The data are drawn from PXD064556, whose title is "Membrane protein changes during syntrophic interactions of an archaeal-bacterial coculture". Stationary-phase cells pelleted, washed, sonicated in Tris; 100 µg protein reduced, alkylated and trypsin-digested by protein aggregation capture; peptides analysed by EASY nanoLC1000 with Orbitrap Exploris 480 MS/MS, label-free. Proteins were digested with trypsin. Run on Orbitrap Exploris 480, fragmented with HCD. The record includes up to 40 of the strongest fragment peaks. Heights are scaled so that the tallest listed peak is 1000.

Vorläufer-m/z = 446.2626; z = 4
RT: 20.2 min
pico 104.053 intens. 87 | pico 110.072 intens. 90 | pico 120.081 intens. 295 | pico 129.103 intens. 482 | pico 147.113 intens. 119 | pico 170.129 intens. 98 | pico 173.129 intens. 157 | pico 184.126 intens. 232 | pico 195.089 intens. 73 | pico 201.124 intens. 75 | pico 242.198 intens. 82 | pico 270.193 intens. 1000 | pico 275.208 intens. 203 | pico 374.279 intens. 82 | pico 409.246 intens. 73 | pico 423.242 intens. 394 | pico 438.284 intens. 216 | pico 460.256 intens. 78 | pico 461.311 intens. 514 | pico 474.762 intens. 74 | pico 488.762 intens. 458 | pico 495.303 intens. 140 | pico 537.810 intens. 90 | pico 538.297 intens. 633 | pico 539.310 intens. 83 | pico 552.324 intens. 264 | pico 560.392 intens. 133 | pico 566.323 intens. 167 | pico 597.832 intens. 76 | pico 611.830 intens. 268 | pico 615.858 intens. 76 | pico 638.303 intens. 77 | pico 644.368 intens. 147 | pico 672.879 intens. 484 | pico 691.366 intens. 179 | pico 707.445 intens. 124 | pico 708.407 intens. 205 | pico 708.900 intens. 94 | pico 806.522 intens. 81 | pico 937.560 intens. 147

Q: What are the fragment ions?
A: 147.11 = y1; 275.21 = y2; 374.28 = y3; 461.31 = y4; 707.45 = y6; 806.52 = y7; 937.56 = y8; 537.81 = y9++; 566.32 = y10++; 615.86 = y11++; 644.37 = y12++; 672.88 = y13++; 270.19 = b2; 184.13 = b3++; 438.28 = b4; 495.30 = b5; 552.32 = b6; 708.41 = b8; 423.24 = b9++; 488.76 = b10++; 538.30 = b11++; 611.83 = b12++; 129.10 = y1-H2O; 242.20 = a2; 195.09 = int(GH); 104.05 = immonium M; 110.07 = immonium H; 120.08 = immonium F

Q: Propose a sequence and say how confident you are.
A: RLPAGGVGHMVFVSVKK
Probability: 0.99

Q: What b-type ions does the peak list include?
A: b2, b3, b4, b5, b6, b8, b9, b10, b11 and b12.

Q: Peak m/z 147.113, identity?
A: m/z 147.113 represents y1, namely the last residue (K), charge 1+.

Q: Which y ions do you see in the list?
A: y1, y2, y3, y4, y6, y7, y8, y9, y10, y11, y12 and y13.